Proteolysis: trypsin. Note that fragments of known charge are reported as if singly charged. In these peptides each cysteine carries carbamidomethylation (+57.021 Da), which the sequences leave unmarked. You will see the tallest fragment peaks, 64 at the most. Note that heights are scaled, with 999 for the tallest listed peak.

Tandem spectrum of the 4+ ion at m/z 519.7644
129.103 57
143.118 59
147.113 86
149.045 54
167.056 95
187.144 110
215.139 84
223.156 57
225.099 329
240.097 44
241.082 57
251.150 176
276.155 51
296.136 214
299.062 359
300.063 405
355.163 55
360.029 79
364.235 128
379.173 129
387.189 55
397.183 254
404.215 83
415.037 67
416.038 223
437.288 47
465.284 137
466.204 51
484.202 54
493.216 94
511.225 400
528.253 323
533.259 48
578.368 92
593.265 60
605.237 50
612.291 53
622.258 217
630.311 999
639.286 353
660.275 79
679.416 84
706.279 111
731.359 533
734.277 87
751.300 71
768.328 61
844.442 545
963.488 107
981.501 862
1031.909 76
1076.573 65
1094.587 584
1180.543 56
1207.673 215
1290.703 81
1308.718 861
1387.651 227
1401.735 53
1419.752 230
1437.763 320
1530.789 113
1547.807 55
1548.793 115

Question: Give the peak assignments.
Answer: 147.113 = y1, 276.155 = y2, 404.215 = y3, 533.259 = y4, 630.311 = y5, 731.359 = y6, 844.442 = y7, 981.501 = y8, 1094.587 = y9, 1207.673 = y10, 1308.718 = y11, 1437.763 = y12, 225.099 = b2, 296.136 = b3, 397.183 = b4, 511.225 = b5, 639.286 = b6, 768.328 = b7, 129.103 = y1-H2O, 387.189 = y3-NH3, 963.488 = y8-H2O, 1076.573 = y9-H2O, 1290.703 = y11-H2O, 1419.752 = y12-H2O, 1547.807 = y13-H2O, 1548.793 = y13-NH3, 379.173 = b4-H2O, 493.216 = b5-H2O, 622.258 = b6-NH3, 751.300 = b7-NH3, 187.144 = internal TI-CO, 215.139 = internal TI, 223.156 = internal LH-CO, 251.150 = internal LH, 355.163 = internal PEQ, 364.235 = internal ILH, 465.284 = internal TILH, 484.202 = internal PEQE

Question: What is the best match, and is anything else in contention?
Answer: {"SHATNQETILHLTPEQEK": "almost certain, 98%"}

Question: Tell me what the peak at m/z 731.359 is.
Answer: m/z 731.359 is y6: the last 6 residues (TPEQEK), charge 1+.

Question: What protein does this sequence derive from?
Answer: Eukaryotic peptide chain release factor subunit 1 (LOC113505522, A0A7E5WTB6, Trichoplusia ni), residues 334 to 351.